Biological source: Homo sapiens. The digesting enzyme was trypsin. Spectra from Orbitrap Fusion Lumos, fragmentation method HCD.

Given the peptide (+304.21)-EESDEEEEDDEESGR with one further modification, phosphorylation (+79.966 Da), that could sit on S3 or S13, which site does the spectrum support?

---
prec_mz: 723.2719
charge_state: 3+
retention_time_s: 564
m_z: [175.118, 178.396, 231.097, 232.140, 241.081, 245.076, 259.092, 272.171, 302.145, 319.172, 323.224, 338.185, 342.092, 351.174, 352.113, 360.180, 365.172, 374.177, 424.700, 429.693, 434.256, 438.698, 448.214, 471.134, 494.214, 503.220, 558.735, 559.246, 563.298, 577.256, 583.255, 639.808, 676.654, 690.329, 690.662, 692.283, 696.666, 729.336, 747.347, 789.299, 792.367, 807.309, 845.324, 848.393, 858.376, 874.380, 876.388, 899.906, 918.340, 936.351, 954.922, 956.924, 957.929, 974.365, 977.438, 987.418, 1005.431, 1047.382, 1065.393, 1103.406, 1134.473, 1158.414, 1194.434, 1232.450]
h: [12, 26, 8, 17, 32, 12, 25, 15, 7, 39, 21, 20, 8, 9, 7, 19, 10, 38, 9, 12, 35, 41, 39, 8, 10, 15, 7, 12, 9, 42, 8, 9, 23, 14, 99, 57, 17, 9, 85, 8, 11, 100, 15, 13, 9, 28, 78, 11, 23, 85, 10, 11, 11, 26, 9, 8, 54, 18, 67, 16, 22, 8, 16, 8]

When tested against y7 at 807.309, y8 at 936.351 and y9 at 1065.393, the placement at S3 holds and the placement at S13 does not. The residue carrying it is S3: (+304.21)-EES(+79.97)DEEEEDDEESGR.

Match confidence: almost certain
Labelled peaks: 175.118 y1, 232.140 y2, 319.172 y3, 448.214 y4, 577.256 y5, 692.283 y6, 807.309 y7, 936.351 y8, 1065.393 y9, 1194.434 y10, 434.256 b1, 563.298 b2, 845.324 b4, 974.365 b5, 1103.406 b6, 1232.450 b7, 302.145 y3-NH3, 559.246 y5-H2O, 789.299 y7-H2O, 918.340 y8-H2O, 1047.382 y9-H2O, 747.347 b4-H3PO4, 876.388 b5-H3PO4, 1005.431 b6-H3PO4, 1134.473 b7-H3PO4, 231.097 int. EE-CO, 241.081 int. EE-H2O, 245.076 int. DE, 259.092 int. EE